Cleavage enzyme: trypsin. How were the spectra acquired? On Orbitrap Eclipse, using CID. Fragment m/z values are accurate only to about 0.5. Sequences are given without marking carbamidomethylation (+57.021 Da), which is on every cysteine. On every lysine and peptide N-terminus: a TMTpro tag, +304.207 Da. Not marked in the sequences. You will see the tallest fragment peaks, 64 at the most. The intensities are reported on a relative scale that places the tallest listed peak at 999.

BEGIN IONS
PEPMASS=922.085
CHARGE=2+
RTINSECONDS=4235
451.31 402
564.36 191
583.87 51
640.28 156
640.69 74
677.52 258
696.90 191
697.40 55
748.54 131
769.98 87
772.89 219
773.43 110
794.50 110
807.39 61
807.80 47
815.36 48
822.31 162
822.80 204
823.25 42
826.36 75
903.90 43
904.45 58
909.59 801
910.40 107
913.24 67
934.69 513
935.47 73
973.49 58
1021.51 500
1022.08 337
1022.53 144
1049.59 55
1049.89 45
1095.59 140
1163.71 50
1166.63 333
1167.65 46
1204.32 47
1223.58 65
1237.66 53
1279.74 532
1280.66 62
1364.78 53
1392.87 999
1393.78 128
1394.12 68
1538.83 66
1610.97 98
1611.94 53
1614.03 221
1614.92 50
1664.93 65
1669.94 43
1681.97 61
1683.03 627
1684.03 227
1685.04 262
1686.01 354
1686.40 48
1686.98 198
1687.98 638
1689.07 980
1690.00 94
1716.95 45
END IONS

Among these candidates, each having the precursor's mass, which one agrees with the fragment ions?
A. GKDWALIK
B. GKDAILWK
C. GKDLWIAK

Choose A, GKDWALIK. Matching b and y ions: 15 for A, 7 for B and 8 for C.

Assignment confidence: 99%
Matched peaks:
451.31 y1
564.36 y2
677.52 y3
748.54 y4
934.69 y5
1049.59 y6
794.50 b2
909.59 b3
1095.59 b4
1166.63 b5
583.87 b5 2+
1279.74 b6
640.28 b6 2+
1392.87 b7
696.90 b7 2+
1364.78 a7
913.24 precursor-H2O 2+
910.40 b3 isotope
1167.65 b5 isotope
1280.66 b6 isotope
1393.78 b7 isotope